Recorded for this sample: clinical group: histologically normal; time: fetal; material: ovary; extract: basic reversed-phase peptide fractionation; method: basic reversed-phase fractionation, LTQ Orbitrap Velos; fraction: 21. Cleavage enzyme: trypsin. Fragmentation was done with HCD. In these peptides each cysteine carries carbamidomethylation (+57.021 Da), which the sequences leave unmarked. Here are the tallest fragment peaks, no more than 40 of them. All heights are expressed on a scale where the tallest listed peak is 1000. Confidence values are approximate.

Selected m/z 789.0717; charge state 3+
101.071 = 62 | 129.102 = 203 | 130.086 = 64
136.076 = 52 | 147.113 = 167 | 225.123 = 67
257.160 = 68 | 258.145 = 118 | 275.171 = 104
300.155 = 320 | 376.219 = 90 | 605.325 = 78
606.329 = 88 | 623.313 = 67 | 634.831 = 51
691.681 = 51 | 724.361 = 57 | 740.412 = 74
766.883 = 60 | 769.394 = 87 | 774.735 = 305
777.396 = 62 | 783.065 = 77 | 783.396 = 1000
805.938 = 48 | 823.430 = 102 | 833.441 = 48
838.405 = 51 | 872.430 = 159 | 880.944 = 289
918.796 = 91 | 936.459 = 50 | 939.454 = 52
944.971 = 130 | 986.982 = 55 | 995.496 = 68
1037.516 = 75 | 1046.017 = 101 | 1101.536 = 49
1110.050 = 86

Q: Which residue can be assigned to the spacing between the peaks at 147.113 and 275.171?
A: The observed gap, 128.058, agrees with the residue mass of glutamine (Q), 128.059.

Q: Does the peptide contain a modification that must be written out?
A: Yes, the following: carbamylation on the N-terminus.

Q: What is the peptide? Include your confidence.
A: (+43.01)-RLEEEADRLITYLDQTTQK 0.99

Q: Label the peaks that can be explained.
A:
  101.071 imm Q
  129.102 y1-H2O
  130.086 y1-NH3
  136.076 imm Y
  147.113 y1
  257.160 y2-H2O
  258.145 y2-NH3
  275.171 y2
  376.219 y3
  605.325 y5
  634.831 b10(2+)
  740.412 y12(2+)
  766.883 b12(2+)
  783.065 precursor-H2O(3+)
  783.396 precursor-NH3(3+)
  823.430 b13(2+)
  833.441 y7
  872.430 b14-NH3(2+)
  880.944 b14(2+)
  936.459 b15-NH3(2+)
  944.971 b15(2+)
  986.982 b16-NH3(2+)
  995.496 b16(2+)
  1037.516 b17-NH3(2+)
  1046.017 b17(2+)
  1101.536 b18-NH3(2+)
  1110.050 b18(2+)